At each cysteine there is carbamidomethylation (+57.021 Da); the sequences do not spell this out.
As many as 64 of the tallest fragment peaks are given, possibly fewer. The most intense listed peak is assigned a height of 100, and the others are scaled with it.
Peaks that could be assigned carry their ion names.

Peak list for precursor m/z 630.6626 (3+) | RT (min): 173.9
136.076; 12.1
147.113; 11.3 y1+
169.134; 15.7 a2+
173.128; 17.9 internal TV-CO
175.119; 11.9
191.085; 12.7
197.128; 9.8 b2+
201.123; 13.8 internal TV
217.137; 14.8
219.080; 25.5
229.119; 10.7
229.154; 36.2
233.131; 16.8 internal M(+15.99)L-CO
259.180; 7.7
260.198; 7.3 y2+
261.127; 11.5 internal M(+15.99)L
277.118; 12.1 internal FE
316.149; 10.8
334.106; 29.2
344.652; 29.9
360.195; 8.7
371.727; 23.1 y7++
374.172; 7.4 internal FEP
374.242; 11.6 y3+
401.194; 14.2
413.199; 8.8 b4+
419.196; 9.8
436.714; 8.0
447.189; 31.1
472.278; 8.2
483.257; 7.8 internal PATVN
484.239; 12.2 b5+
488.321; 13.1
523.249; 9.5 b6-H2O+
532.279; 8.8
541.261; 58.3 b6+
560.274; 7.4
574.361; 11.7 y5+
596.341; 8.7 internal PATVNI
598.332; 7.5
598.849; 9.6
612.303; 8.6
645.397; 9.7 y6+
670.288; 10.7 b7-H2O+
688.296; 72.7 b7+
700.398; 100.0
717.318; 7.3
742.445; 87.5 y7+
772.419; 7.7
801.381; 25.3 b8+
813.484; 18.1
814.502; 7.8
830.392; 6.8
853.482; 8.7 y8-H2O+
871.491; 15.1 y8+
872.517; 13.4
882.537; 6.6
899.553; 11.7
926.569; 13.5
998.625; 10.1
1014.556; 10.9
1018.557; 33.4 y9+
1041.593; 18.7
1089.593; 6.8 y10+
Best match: (+26.02)-LGTDAGM(+15.99)LAFEPATVNIK, strong
Error: +2.9 ppm | Explained intensity: 49% | Cleavages seen: 14 of 17 | Measured neutral mass: 1888.966 Da

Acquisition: The sample: organism: Synechococcus; treatment: cyanophage infection. Digestion enzyme: trypsin. Acquired on Q Exactive with HCD.